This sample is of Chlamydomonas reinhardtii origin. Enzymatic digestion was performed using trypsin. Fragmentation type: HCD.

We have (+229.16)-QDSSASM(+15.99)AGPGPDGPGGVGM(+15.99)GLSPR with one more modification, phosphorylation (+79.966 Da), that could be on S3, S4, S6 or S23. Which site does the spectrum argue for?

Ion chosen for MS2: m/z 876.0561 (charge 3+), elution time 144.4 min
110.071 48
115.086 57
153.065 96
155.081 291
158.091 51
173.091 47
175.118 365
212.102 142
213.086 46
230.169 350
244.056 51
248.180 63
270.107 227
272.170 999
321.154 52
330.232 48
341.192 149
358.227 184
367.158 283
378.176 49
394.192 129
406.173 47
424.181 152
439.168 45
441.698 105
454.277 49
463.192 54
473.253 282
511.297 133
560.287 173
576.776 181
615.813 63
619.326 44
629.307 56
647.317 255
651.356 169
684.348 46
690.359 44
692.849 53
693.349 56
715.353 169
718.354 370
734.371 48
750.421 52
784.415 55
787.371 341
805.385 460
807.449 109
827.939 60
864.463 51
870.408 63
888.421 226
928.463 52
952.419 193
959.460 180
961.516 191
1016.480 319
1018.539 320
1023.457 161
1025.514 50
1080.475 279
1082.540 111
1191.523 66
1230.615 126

The residue carrying it is S23: (+229.16)-QDSSASM(+15.99)AGPGPDGPGGVGM(+15.99)GLS(+79.97)PR. Agreement with b6+ at 805.385, b7+ at 952.419 and b9+ at 1080.475 is found for S23 but not for S6. The assignment to S23 agrees with b5+ at 718.354, b6+ at 805.385 and b9+ at 1080.475, while the assignment to S4 does not. On the basis of b5+ at 718.354, b6+ at 805.385 and b9+ at 1080.475, the site that fits is S23, not S3.

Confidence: very high
Peak identities: 155.081 int GP, 158.091 y1-NH3+, 175.118 y1+, 212.102 int GPG, 213.086 int PD, 230.169 cleaved tag, 270.107 int GPD, 272.170 y2+, 330.232 a1+, 341.192 y3-H3PO4+, 358.227 b1+, 367.158 int PGPD, 424.181 int PGPDG, 439.168 y3+, 454.277 y4-H3PO4+, 473.253 b2+, 511.297 y5-H3PO4+, 560.287 b3+, 619.326 a4+, 629.307 b4-H2O+, 647.317 b4+, 690.359 a5+, 715.353 y7-H3PO4+, 718.354 b5+, 787.371 b6-H2O+, 805.385 b6+, 888.421 b7-CH4SO+, 928.463 y10-H3PO4+, 952.419 b7+, 959.460 b8-CH4SO+, 1016.480 b9-CH4SO+, 1023.457 b8+, 1025.514 y11-H3PO4+, 1080.475 b9+, 1082.540 y12-H3PO4+